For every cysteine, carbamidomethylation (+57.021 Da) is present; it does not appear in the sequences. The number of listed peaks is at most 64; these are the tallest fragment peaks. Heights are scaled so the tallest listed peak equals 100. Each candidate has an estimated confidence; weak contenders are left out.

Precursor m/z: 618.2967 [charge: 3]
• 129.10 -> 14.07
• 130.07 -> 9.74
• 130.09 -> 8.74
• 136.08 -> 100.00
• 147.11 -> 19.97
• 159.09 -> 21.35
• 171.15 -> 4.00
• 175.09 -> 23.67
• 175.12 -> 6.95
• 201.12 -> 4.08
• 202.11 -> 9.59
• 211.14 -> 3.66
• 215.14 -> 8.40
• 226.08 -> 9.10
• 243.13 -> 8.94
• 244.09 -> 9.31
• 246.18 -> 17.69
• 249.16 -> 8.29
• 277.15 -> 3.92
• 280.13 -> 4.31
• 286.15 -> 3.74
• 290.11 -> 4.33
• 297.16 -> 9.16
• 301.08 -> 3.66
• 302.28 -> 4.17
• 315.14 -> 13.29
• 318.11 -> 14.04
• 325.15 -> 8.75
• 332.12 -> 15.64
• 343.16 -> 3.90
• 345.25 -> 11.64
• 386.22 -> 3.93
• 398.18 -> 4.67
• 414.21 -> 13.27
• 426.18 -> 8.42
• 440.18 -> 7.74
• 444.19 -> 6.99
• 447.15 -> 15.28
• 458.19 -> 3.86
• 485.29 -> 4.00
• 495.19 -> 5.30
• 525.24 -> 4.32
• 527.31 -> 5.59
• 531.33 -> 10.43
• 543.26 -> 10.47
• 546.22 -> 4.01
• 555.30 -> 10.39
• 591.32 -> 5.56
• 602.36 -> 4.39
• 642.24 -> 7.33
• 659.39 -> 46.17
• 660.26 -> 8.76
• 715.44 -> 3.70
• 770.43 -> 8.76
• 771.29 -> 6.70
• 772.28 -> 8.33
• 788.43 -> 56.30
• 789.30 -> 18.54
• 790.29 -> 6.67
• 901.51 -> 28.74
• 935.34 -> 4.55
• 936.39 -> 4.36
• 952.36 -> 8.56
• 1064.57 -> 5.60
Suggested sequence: ENVDW(+15.99)EYLEGAWVVK
Confidence: fairly high, 90%
Modifications: oxidation on W5 | Monoisotopic mass: 1851.8679 Da | Cleavages seen: 13 of 14 | Order not shown by the fragments: E1-N2
Marked peaks:
• 129.10 -> 14.07 (y1-H2O)
• 130.07 -> 9.74 (unknown)
• 130.09 -> 8.74 (y1-NH3)
• 136.08 -> 100.00 (Imm-Y)
• 147.11 -> 19.97 (y1)
• 159.09 -> 21.35 (Imm-W)
• 171.15 -> 4.00 (unknown)
• 175.09 -> 23.67 (unknown)
• 175.12 -> 6.95 (unknown)
• 201.12 -> 4.08 (unknown)
• 202.11 -> 9.59 (unknown)
• 211.14 -> 3.66 (unknown)
• 215.14 -> 8.40 (int. LE-CO)
• 226.08 -> 9.10 (b2-H2O)
• 243.13 -> 8.94 (int. LE)
• 244.09 -> 9.31 (b2)
• 246.18 -> 17.69 (y2)
• 249.16 -> 8.29 (int. YL-CO)
• 277.15 -> 3.92 (int. YL)
• 280.13 -> 4.31 (unknown)
• 286.15 -> 3.74 (int. WV)
• 290.11 -> 4.33 (int. DW(+15.99)-CO)
• 297.16 -> 9.16 (unknown)
• 301.08 -> 3.66 (unknown)
• 302.28 -> 4.17 (unknown)
• 315.14 -> 13.29 (int. GAW)
• 318.11 -> 14.04 (int. DW(+15.99))
• 325.15 -> 8.75 (b3-H2O)
• 332.12 -> 15.64 (int. W(+15.99)E)
• 343.16 -> 3.90 (b3)
• 345.25 -> 11.64 (y3)
• 386.22 -> 3.93 (unknown)
• 398.18 -> 4.67 (unknown)
• 414.21 -> 13.27 (int. GAWV)
• 426.18 -> 8.42 (unknown)
• 440.18 -> 7.74 (b4-H2O)
• 444.19 -> 6.99 (int. EGAW)
• 447.15 -> 15.28 (int. DW(+15.99)E)
• 458.19 -> 3.86 (b4)
• 485.29 -> 4.00 (unknown)
• 495.19 -> 5.30 (int. W(+15.99)EY)
• 525.24 -> 4.32 (unknown)
• 527.31 -> 5.59 (unknown)
• 531.33 -> 10.43 (y4)
• 543.26 -> 10.47 (unknown)
• 546.22 -> 4.01 (int. VDW(+15.99)E)
• 555.30 -> 10.39 (unknown)
• 591.32 -> 5.56 (unknown)
• 602.36 -> 4.39 (y5)
• 642.24 -> 7.33 (unknown)
• 659.39 -> 46.17 (y6)
• 660.26 -> 8.76 (b5)
• 715.44 -> 3.70 (unknown)
• 770.43 -> 8.76 (y7-H2O)
• 771.29 -> 6.70 (b6-H2O)
• 772.28 -> 8.33 (b6-NH3)
• 788.43 -> 56.30 (y7)
• 789.30 -> 18.54 (b6)
• 790.29 -> 6.67 (unknown)
• 901.51 -> 28.74 (y8)
• 935.34 -> 4.55 (b7-NH3)
• 936.39 -> 4.36 (unknown)
• 952.36 -> 8.56 (b7)
• 1064.57 -> 5.60 (y9)

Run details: Sample organism: Ectocarpus siliculosus. Experimental condition: strain: Ec32; material: histones from isolated nuclei; extract: acid-extracted histones, SDS-PAGE gel band, protease digest. Digest: trypsin. The measurements used Q Exactive HF-X as the mass spectrometer and HCD for fragmentation.